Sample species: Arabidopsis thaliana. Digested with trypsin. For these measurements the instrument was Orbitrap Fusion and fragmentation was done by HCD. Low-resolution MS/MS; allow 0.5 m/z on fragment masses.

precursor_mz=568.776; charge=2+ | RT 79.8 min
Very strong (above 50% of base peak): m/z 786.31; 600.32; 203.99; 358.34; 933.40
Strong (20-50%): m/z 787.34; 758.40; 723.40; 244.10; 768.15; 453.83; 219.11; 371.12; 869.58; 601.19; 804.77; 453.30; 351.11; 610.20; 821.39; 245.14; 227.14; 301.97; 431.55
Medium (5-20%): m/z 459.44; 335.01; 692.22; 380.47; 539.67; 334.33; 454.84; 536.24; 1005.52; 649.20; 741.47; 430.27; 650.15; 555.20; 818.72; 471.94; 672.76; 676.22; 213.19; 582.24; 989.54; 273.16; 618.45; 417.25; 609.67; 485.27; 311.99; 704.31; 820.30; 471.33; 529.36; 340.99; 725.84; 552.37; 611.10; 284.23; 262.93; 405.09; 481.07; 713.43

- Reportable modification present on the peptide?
  Yep: oxidation on M1.

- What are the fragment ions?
  b6+ 786.31
b5+ 600.32
y2+ 203.99
b3+ 358.34
b7+ 933.40
b6+ iso1 787.34
b5+ iso1 601.19
b4-H2O+ 453.30
y3+ 351.11
b2-H2O+ 227.14
y5-NH3+ 649.20
b5-H2O+ 582.24
y8+ 989.54
b4+ 471.33

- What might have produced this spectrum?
  M(+15.99)PLLEWFAN
Conf.: confident

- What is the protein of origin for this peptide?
  Eukaryotic peptide chain release factor subunit 1-2 (ERF1-2, Q9LPV8), residues 371 to 379; it is shared, with other genes numbering 2.

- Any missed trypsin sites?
  Missed sites: 0.

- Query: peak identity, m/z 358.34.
  m/z 358.34, ion b3+, the first 3 residues (MPL), charge 1+.